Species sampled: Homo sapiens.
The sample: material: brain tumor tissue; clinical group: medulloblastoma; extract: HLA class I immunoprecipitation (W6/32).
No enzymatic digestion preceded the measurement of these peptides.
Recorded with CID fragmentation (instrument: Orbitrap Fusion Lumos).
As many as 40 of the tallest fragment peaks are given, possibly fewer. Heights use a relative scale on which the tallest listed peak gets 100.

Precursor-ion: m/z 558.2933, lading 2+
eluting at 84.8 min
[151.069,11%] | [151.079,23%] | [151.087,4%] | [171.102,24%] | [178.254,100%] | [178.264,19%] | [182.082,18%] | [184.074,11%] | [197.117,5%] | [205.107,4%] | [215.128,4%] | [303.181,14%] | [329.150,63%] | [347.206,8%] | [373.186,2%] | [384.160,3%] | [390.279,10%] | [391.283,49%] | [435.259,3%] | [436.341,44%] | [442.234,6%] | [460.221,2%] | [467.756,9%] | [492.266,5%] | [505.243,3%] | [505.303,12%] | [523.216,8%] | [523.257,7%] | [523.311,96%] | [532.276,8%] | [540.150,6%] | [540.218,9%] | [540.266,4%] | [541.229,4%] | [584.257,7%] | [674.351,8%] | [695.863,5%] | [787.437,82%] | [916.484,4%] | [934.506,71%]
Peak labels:
y1: 182.082
y2: 329.150
y3: 442.234
b4: 373.186
b5: 460.221
b7: 674.351
b8: 787.437
b9: 934.506
Assignment: FPAGSTLIFY (very strong)
Chemical formula: C56H78N10O14
Neutral mass: 1114.572 Da